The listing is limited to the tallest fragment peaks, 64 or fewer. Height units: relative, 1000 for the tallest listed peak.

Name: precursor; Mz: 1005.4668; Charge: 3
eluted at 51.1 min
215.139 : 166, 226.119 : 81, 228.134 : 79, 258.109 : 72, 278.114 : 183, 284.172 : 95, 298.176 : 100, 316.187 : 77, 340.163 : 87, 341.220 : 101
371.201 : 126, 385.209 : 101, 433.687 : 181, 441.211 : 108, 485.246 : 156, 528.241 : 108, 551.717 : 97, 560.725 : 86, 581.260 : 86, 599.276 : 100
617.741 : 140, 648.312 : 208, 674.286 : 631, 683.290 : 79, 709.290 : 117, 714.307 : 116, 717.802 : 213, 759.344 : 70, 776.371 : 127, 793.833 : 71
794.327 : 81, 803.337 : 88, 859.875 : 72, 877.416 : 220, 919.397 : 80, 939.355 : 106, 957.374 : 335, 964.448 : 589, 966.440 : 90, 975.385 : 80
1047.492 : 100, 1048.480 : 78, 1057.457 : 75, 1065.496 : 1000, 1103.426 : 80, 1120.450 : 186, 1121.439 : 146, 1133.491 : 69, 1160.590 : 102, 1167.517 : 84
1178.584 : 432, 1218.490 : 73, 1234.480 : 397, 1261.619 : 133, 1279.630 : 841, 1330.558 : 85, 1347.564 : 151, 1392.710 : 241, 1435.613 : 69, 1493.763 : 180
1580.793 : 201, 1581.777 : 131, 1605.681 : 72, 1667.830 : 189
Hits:
  TPQNSADC(+57.02)T(-18.01)YNLSSTLTLTSTQYNSHK - 60%
  TPQNSAD(-18.01)C(+57.02)TYNLSSTLTLTSTQYNSHK - 15%
Precursor neutral mass: 3013.379 Da
Ion assignments (top candidate): 215.139 internal TL | 226.119 internal PQ | 228.134 internal NL | 278.114 internal YN | 284.172 y2 | 298.176 internal TLT-H2O | 316.187 internal TLT | 340.163 internal PQN | 371.201 y3 | 441.211 b4 | 485.246 y4 | 528.241 b5 | 599.276 b6 | 648.312 y5 | 714.307 b7 | 759.344 y6-NH3 | 776.371 y6 | 877.416 y7 | 939.355 b9-H2O | 957.374 b9 | 964.448 y8 | 1047.492 y9-H2O | 1048.480 y9-NH3 | 1065.496 y9 | 1178.584 y10 | 1234.480 b11 | 1261.619 y11-H2O | 1279.630 y11 | 1347.564 b12 | 1392.710 y12 | 1493.763 y13 | 1580.793 y14 | 1667.830 y15

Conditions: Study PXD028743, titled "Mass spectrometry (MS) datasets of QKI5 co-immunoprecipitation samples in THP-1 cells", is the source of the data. The sample derives from Homo sapiens. Proteins were subjected to digestion with trypsin. Setup: Q Exactive, HCD.